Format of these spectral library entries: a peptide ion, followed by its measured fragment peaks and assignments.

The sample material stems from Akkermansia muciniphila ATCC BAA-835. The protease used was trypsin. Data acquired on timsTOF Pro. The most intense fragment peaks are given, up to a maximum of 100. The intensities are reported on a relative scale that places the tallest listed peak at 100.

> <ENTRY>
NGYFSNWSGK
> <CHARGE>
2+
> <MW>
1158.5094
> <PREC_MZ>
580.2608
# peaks
mass: 204.134; intensity: 3; ion: y2+
mass: 230.097; intensity: 3
mass: 270.670; intensity: 3
mass: 274.184; intensity: 2
mass: 276.096; intensity: 6
mass: 290.115; intensity: 11
mass: 291.167; intensity: 11; ion: y3+
mass: 292.129; intensity: 2
mass: 301.083; intensity: 4
mass: 307.142; intensity: 3; ion: a3+
mass: 318.110; intensity: 4; ion: b3-NH3+
mass: 335.135; intensity: 34; ion: b3+
mass: 350.157; intensity: 2
mass: 354.207; intensity: 2
mass: 355.138; intensity: 3
mass: 371.134; intensity: 3
mass: 372.180; intensity: 2
mass: 377.150; intensity: 2
mass: 384.680; intensity: 3
mass: 399.133; intensity: 2
mass: 403.713; intensity: 2
mass: 422.170; intensity: 3
mass: 440.145; intensity: 2
mass: 455.190; intensity: 2; ion: int(GYFS)
mass: 459.202; intensity: 2
mass: 471.656; intensity: 2
mass: 477.244; intensity: 12; ion: y4+
mass: 480.711; intensity: 3
mass: 482.199; intensity: 3; ion: b4+
mass: 487.226; intensity: 3
mass: 493.188; intensity: 2
mass: 493.254; intensity: 3
mass: 494.731; intensity: 3; ion: y8++
mass: 507.907; intensity: 2
mass: 508.232; intensity: 2
mass: 508.246; intensity: 2
mass: 516.712; intensity: 2
mass: 516.738; intensity: 2
mass: 523.744; intensity: 3
mass: 524.705; intensity: 2
mass: 528.222; intensity: 2
mass: 532.260; intensity: 3
mass: 538.235; intensity: 2
mass: 539.227; intensity: 2
mass: 544.508; intensity: 2
mass: 549.744; intensity: 2
mass: 551.214; intensity: 3; ion: b5-H2O+
mass: 551.273; intensity: 2
mass: 552.200; intensity: 3; ion: b5-NH3+
mass: 554.228; intensity: 4
mass: 555.723; intensity: 3
mass: 561.606; intensity: 2
mass: 562.743; intensity: 2
mass: 564.263; intensity: 2
mass: 565.933; intensity: 2
mass: 568.230; intensity: 2
mass: 576.273; intensity: 2
mass: 591.286; intensity: 20; ion: y5+
mass: 605.824; intensity: 3
mass: 623.260; intensity: 2
mass: 640.295; intensity: 4
mass: 643.059; intensity: 3
mass: 645.360; intensity: 2
mass: 648.317; intensity: 3
mass: 657.323; intensity: 3
mass: 659.365; intensity: 5
mass: 660.303; intensity: 3; ion: y6-H2O+
mass: 669.654; intensity: 3
mass: 677.298; intensity: 2
mass: 678.282; intensity: 5
mass: 678.317; intensity: 91; ion: y6+
mass: 679.359; intensity: 2
mass: 705.333; intensity: 4
mass: 714.864; intensity: 2
mass: 728.843; intensity: 2
mass: 737.460; intensity: 11
mass: 754.303; intensity: 2
mass: 755.299; intensity: 2
mass: 761.358; intensity: 5
mass: 768.327; intensity: 7
mass: 772.329; intensity: 7
mass: 807.377; intensity: 9; ion: y7-H2O+
mass: 809.311; intensity: 3
mass: 823.335; intensity: 3
mass: 825.386; intensity: 100; ion: y7+
mass: 834.292; intensity: 2
mass: 866.503; intensity: 11
mass: 894.455; intensity: 2
mass: 911.401; intensity: 2
mass: 988.447; intensity: 19; ion: y8+
mass: 1007.436; intensity: 2
mass: 1045.486; intensity: 2; ion: y9+
mass: 1046.470; intensity: 3
mass: 1055.455; intensity: 5
mass: 1095.477; intensity: 4
mass: 1125.462; intensity: 10
mass: 1141.498; intensity: 29
mass: 1144.535; intensity: 4
mass: 1159.449; intensity: 11
mass: 1161.557; intensity: 13
END
Assignment confidence: secure, 99%

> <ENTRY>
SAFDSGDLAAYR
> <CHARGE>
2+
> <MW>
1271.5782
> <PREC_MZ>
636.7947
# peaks
mass: 214.157; intensity: 2
mass: 218.082; intensity: 3
mass: 261.125; intensity: 4
mass: 263.102; intensity: 17; ion: int(FD)
mass: 281.130; intensity: 2
mass: 306.145; intensity: 10; ion: b3+
mass: 333.102; intensity: 2
mass: 338.181; intensity: 11; ion: y2+
mass: 350.131; intensity: 9; ion: int(FDS)
mass: 375.115; intensity: 3; ion: int(DSGD)
mass: 398.209; intensity: 2
mass: 403.159; intensity: 5; ion: b4-H2O+
mass: 405.177; intensity: 2
mass: 409.218; intensity: 20; ion: y3+
mass: 410.236; intensity: 2
mass: 411.215; intensity: 5
mass: 419.155; intensity: 2
mass: 421.169; intensity: 31; ion: b4+
mass: 426.695; intensity: 2
mass: 426.716; intensity: 4; ion: y8++
mass: 432.180; intensity: 2
mass: 443.202; intensity: 6
mass: 475.217; intensity: 3; ion: y9-H2O++
mass: 480.215; intensity: 2
mass: 480.255; intensity: 53; ion: y4+
mass: 486.226; intensity: 3
mass: 500.211; intensity: 2
mass: 501.191; intensity: 2
mass: 504.174; intensity: 4
mass: 504.668; intensity: 2
mass: 508.182; intensity: 2
mass: 508.200; intensity: 6; ion: b5+
mass: 522.178; intensity: 2
mass: 523.723; intensity: 2
mass: 526.751; intensity: 2
mass: 527.285; intensity: 2
mass: 529.310; intensity: 6
mass: 533.756; intensity: 2
mass: 538.248; intensity: 4
mass: 541.222; intensity: 3
mass: 543.721; intensity: 2
mass: 547.212; intensity: 3; ion: b6-H2O+
mass: 548.491; intensity: 2
mass: 548.755; intensity: 20; ion: y10-H2O++
mass: 573.728; intensity: 2
mass: 576.269; intensity: 3
mass: 589.250; intensity: 6
mass: 589.961; intensity: 2
mass: 593.340; intensity: 43; ion: y5+
mass: 597.752; intensity: 2
mass: 606.724; intensity: 2
mass: 608.275; intensity: 2
mass: 614.707; intensity: 2
mass: 614.766; intensity: 3
mass: 614.786; intensity: 2
mass: 619.773; intensity: 2
mass: 627.768; intensity: 3
mass: 627.791; intensity: 7; ion: parent-H2O++
mass: 628.293; intensity: 9; ion: parent-H2O++ isotope
mass: 629.274; intensity: 4
mass: 632.326; intensity: 7
mass: 632.664; intensity: 4
mass: 638.810; intensity: 2
mass: 641.315; intensity: 5
mass: 644.337; intensity: 2
mass: 662.237; intensity: 3; ion: b7-H2O+
mass: 679.302; intensity: 2
mass: 680.241; intensity: 3; ion: b7+
mass: 688.303; intensity: 2
mass: 708.336; intensity: 4
mass: 708.364; intensity: 27; ion: y6+
mass: 732.311; intensity: 2
mass: 757.300; intensity: 2
mass: 758.409; intensity: 3
mass: 765.339; intensity: 3; ion: a8+
mass: 765.386; intensity: 84; ion: y7+
mass: 793.335; intensity: 7; ion: b8+
mass: 800.394; intensity: 3
mass: 830.413; intensity: 4
mass: 834.406; intensity: 11; ion: y8-H2O+
mass: 841.363; intensity: 2
mass: 852.389; intensity: 4
mass: 852.417; intensity: 100; ion: y8+
mass: 862.435; intensity: 3
mass: 865.370; intensity: 2
mass: 887.398; intensity: 4
mass: 917.392; intensity: 2; ion: b10-H2O+
mass: 934.452; intensity: 2
mass: 949.430; intensity: 12; ion: y9-H2O+
mass: 967.444; intensity: 93; ion: y9+
mass: 975.401; intensity: 4
mass: 978.442; intensity: 2
mass: 1096.500; intensity: 2
mass: 1096.504; intensity: 39; ion: y10-H2O+
mass: 1114.514; intensity: 80; ion: y10+
mass: 1166.537; intensity: 7
mass: 1184.548; intensity: 6
mass: 1210.534; intensity: 16
mass: 1272.579; intensity: 41; ion: parent+
mass: 1274.538; intensity: 30
END
Assignment confidence: secure, 99%